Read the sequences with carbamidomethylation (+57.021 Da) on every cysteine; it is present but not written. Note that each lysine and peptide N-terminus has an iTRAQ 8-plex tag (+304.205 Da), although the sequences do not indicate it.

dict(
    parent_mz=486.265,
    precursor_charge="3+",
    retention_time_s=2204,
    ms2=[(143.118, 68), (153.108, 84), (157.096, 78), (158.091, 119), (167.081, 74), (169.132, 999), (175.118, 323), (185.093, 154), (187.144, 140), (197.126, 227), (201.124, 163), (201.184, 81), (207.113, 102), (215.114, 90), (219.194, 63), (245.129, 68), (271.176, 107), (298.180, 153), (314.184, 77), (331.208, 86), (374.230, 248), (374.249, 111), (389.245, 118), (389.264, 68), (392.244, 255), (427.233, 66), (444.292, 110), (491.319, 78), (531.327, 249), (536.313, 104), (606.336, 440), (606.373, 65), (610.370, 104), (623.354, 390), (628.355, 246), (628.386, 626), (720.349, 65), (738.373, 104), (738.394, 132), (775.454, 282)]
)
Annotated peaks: 175.118 = y1 +R; 389.245 = y3 +TI; 536.313 = y4 +F; 623.354 = y5 +S; 738.373 = y6 +D; 392.244 = b1 +S; 491.319 = b2 +V; 606.336 = b3 +D; 158.091 = y1-NH3; 271.176 = y2-NH3
Proposed sequence: SVDLDSFTIR [99%]
Modified residues: only the fixed ones; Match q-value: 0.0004; Species: Felis catus; Order not fixed by the main ion series: T8-I9

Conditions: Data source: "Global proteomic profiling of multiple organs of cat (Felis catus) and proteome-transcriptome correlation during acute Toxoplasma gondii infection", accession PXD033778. Taxon: Felis catus. The sample: time: 7 days post-infection. enzyme=trypsin. Measured on TripleTOF 5600.